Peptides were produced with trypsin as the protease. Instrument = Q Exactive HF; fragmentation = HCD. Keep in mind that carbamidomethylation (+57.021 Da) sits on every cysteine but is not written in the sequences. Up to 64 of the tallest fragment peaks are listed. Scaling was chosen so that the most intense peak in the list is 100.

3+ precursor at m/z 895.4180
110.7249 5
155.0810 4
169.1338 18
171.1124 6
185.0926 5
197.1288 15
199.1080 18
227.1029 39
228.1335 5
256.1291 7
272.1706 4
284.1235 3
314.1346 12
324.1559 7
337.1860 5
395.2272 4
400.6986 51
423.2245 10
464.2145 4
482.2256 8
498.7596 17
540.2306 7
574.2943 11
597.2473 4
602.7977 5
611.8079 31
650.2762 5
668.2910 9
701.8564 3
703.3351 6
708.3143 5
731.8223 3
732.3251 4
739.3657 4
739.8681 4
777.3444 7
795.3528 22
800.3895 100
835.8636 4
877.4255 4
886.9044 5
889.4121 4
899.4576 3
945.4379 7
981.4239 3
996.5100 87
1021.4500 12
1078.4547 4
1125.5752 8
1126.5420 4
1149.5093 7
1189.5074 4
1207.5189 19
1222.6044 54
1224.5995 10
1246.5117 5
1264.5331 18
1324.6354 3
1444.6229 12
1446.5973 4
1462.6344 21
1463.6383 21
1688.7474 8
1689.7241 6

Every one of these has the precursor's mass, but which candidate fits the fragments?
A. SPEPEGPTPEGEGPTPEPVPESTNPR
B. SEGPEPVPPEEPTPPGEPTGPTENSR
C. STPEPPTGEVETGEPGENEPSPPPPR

A, that is, SPEPEGPTPEGEGPTPEPVPESTNPR. Matched b and y ions per candidate: 21 for A, 2 for B and 1 for C.

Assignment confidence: 0.98
Ion assignments: int(GP) = 155.0810, int(PV-CO) = 169.1338, int(PT-CO) = 171.1124, b(2) = 185.0926, int(PV) = 197.1288, int(PT) = 199.1080, int(PE) = 227.1029, int(GPT) = 256.1291, y(2) = 272.1706, int(PEG) = 284.1235, b(3) = 314.1346, int(PEP) = 324.1559, y(7)++ = 400.6986, int(PEPV) = 423.2245, int(PEGPT) = 482.2256, y(9)++ = 498.7596, b(5) = 540.2306, y(5) = 574.2943, b(6) = 597.2473, y(11)-H2O++ = 602.7977, y(11)++ = 611.8079, y(13)-H2O++ = 701.8564, y(6) = 703.3351, y(14)++ = 739.3657, y(14)++ 13C = 739.8681, b(8)-H2O = 777.3444, b(8) = 795.3528, y(7) = 800.3895, prec-H2O+++ = 889.4121, y(8) = 899.4576, y(18)++ = 945.4379, y(9) = 996.5100, b(10) = 1021.4500, b(12)-H2O = 1189.5074, b(12) = 1207.5189, y(11) = 1222.6044, b(13)-H2O = 1246.5117, b(13) = 1264.5331, b(15)-H2O = 1444.6229, b(15) = 1462.6344, b(15) 13C = 1463.6383